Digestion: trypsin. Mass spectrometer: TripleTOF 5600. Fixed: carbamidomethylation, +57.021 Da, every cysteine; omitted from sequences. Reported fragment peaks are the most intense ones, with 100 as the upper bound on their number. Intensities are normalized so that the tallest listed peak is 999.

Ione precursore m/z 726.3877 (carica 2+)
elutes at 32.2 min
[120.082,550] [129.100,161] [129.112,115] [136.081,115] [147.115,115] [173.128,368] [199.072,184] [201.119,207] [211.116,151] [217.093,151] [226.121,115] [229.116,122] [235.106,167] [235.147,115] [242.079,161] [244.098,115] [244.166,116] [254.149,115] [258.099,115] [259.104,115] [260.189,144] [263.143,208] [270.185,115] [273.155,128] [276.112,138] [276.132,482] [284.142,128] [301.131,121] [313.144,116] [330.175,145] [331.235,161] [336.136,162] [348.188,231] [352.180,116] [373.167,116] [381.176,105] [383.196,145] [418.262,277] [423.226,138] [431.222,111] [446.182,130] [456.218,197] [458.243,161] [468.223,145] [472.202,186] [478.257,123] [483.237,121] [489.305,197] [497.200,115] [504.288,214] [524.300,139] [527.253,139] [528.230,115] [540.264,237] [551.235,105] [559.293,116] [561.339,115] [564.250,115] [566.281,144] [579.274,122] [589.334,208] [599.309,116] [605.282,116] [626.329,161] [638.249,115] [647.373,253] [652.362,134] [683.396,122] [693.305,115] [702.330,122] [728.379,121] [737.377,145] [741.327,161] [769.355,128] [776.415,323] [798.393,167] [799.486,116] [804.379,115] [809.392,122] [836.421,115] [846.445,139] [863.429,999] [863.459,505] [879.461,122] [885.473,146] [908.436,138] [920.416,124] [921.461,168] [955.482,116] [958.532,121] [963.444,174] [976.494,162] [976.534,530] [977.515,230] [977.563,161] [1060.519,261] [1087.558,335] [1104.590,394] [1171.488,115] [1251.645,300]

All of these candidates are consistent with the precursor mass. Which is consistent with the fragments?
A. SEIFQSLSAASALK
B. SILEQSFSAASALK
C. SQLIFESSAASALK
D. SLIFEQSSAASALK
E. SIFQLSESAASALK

Choose E, SIFQLSESAASALK. Match counts for b and y ions: 6 for A, 7 for B, 7 for C, 7 for D and 13 for E.

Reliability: 99%
Matched peaks:
  147.115 y1+
  331.235 y3+
  418.262 y4+
  489.305 y5+
  647.373 y7+
  776.415 y8+
  863.459 y9+
  976.534 y10+
  1104.590 y11+
  1251.645 y12+
  626.329 y12++
  348.188 b3+
  589.334 b5+
  423.226 y9-H2O++
  958.532 y10-H2O+
  1087.558 y11-NH3+
  330.175 b3-H2O+
  458.243 b4-H2O+
  173.128 a2+
  561.339 a5+
  120.082 F immonium